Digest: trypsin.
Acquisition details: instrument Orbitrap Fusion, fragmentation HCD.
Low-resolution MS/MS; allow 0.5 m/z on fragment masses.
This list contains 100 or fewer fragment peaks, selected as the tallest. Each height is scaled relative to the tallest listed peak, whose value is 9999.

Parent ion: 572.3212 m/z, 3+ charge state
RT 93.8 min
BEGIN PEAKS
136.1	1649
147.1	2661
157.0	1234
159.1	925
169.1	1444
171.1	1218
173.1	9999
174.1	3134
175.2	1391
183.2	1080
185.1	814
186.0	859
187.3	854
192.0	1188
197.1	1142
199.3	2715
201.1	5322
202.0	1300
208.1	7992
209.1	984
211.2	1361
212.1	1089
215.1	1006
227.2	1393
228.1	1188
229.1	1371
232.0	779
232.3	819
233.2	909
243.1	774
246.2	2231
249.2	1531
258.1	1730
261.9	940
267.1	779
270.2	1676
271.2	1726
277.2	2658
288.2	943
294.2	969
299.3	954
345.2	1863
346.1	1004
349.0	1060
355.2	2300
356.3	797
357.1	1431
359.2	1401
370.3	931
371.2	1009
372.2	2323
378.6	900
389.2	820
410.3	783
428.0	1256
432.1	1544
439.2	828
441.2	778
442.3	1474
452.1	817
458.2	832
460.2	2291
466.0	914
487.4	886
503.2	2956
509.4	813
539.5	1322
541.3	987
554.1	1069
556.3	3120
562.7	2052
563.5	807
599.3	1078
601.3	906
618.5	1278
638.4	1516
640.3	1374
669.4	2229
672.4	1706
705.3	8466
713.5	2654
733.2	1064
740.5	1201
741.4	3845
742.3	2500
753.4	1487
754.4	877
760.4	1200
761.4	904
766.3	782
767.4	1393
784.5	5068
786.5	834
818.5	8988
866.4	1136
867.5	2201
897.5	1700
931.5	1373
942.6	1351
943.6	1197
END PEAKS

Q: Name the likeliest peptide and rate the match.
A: DIKLENALLSDTGVVK
Confidence: confident
Alternatives: nothing close

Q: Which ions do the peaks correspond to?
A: 147.1 [y1 +K] | 246.2 [y2 +V] | 345.2 [y3 +V] | 173.1 [y3²⁺] | 503.2 [y5 +TG] | 618.5 [y6 +D] | 705.3 [y7 +S] | 818.5 [y8 +L] | 931.5 [y9 +L] | 229.1 [b2 +DI] | 599.3 [b5 +KLE] | 713.5 [b6 +N] | 784.5 [b7 +A] | 897.5 [b8 +L] | 766.3 [b7-H2O] | 201.1 [a2]

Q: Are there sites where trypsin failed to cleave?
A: Missed after K3; count 1.